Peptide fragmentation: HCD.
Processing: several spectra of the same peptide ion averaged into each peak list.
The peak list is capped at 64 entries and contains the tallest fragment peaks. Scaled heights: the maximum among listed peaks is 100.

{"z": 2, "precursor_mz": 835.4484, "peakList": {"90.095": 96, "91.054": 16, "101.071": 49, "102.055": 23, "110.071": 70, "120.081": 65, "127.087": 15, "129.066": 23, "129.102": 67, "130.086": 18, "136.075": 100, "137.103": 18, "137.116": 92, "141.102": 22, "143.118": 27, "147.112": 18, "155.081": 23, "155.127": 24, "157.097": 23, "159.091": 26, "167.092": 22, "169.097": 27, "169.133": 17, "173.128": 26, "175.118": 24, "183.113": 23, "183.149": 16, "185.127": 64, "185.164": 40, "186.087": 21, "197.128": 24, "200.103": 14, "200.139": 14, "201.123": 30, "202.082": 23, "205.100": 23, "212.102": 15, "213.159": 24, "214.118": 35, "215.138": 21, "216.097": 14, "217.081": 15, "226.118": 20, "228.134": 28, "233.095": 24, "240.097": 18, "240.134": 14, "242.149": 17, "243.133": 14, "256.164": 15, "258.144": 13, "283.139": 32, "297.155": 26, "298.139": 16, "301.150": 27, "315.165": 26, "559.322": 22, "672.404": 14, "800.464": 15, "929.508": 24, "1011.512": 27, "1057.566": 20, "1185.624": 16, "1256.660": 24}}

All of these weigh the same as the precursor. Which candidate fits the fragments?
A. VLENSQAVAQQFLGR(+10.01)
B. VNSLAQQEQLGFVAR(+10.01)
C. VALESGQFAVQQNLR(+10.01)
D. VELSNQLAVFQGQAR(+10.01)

Result: B, VNSLAQQEQLGFVAR(+10.01). In terms of matched b and y ions, the counts are 3 for A, 11 for B, 1 for C and 2 for D.

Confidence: very strong, 99%
Fragment assignments: 101.071 -> immonium Q; 102.055 -> immonium E; 120.081 -> immonium F; 185.127 -> y1; 214.118 -> b2; 256.164 -> y2; 283.139 -> b3-H2O; 297.155 -> int(NSL-H2O); 301.150 -> b3; 315.165 -> int(NSL); 559.322 -> y5; 672.404 -> y6; 800.464 -> y7; 929.508 -> y8; 1057.566 -> y9; 1185.624 -> y10; 1256.660 -> y11